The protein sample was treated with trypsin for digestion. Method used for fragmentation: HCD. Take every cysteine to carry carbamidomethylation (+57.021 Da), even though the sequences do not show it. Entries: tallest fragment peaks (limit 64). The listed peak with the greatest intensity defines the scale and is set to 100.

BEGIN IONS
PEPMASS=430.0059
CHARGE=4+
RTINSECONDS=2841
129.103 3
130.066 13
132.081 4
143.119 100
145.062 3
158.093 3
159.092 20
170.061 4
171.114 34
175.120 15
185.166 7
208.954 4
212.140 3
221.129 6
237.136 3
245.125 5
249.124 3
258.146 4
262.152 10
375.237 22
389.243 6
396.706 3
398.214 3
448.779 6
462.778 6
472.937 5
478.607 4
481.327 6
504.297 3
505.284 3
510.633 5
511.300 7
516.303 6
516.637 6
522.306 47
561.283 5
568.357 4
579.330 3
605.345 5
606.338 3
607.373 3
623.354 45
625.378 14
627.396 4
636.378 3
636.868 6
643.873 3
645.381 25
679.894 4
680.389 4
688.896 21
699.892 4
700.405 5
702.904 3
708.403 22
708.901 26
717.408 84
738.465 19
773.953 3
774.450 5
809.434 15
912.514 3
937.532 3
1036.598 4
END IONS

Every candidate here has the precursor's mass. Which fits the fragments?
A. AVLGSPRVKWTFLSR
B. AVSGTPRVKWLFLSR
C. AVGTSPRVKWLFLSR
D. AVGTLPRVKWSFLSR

A, peptide AVLGSPRVKWTFLSR.

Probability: 99%
Fragment assignments:
143.119 a2
717.408 y12²⁺
522.306 y4
623.354 y5
171.114 b2
708.901 y12-NH3²⁺
645.381 y10²⁺
375.237 y3
708.403 y12-H2O²⁺
688.896 y11²⁺
159.092 imm W
809.434 y6
175.120 y1
262.152 y2
636.868 y10-NH3²⁺
516.637 y13³⁺ iso1
481.327 int(PRVK)
516.303 y13³⁺
221.129 int(TF-CO)
774.450 y13²⁺ iso1
245.125 y2-NH3
605.345 y5-H2O
680.389 y11-NH3²⁺
258.146 int(LGS)
1036.598 y8
478.607 y12³⁺
679.894 y11-H2O²⁺
398.214 int(GSPR)
773.953 y13²⁺
504.297 y4-H2O
158.093 y1-NH3
937.532 y7
249.124 int(TF)
396.706 y6-NH3²⁺
145.062 int(GS)
636.378 y10-H2O²⁺
505.284 y4-NH3